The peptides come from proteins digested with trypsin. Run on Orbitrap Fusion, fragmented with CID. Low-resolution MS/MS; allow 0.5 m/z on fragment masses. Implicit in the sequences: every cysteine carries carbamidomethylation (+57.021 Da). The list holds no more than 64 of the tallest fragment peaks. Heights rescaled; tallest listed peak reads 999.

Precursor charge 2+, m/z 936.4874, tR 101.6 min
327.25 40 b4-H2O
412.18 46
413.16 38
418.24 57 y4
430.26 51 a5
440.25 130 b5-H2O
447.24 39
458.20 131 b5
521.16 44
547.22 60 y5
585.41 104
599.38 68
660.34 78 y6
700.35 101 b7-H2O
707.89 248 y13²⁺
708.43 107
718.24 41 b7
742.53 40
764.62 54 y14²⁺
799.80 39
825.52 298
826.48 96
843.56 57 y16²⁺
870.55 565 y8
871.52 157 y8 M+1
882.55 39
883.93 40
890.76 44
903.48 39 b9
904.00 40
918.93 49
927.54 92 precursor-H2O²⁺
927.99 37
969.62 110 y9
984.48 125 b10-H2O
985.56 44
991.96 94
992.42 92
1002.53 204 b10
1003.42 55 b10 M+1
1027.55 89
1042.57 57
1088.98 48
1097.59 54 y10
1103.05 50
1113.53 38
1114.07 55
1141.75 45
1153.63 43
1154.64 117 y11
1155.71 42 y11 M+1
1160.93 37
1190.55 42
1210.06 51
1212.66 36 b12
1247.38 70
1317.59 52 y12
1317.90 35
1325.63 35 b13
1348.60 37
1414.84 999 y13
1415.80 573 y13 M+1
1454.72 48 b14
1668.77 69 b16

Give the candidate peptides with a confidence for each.
  ADGTLPYGQVPLLEVDGK (0.99)

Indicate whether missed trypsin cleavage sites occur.
No missed sites.

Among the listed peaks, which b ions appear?
b5, b7, b9, b10, b12, b13, b14 and b16.

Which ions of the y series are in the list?
y4, y5, y6, y8, y9, y10, y11, y12, y13, y14 and y16.

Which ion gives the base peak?
The signal at m/z 1414.84 is annotated y13: the last 13 residues (PYGQVPLLEVDGK), charge 1+.